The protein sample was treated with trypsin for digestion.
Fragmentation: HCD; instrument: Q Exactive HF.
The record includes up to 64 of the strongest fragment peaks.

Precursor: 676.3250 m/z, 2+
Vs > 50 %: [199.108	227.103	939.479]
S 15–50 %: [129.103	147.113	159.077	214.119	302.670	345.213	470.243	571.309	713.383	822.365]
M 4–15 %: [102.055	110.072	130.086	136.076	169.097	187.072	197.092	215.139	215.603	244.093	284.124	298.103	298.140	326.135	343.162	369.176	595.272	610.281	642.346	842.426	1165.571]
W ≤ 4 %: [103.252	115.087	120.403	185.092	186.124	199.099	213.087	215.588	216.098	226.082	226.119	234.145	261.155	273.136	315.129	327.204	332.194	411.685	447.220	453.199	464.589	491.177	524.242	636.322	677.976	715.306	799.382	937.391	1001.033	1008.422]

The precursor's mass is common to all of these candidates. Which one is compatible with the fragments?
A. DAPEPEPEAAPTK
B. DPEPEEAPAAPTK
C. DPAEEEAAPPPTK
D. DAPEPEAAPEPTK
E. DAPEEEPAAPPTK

Best fit: D
b and y ions matched in the spectrum: 9 for A, 3 for B, 6 for C, 11 for D and 7 for E.

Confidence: 99%
Ions assigned: imm E 102.06 | y1-H2O 129.10 | y1-NH3 130.09 | y1 147.11 | a2 159.08 | b2 187.07 | b3 284.12 | internal-APE 298.14 | y3-H2O 327.20 | y3 345.21 | internal-PEAA 369.18 | internal-PEPE 453.20 | y9++ 470.24 | y5 571.31 | internal-PEPEAA 595.27 | y6 642.35 | y7 713.38 | y8 842.43 | y9 939.48 | y11 1165.57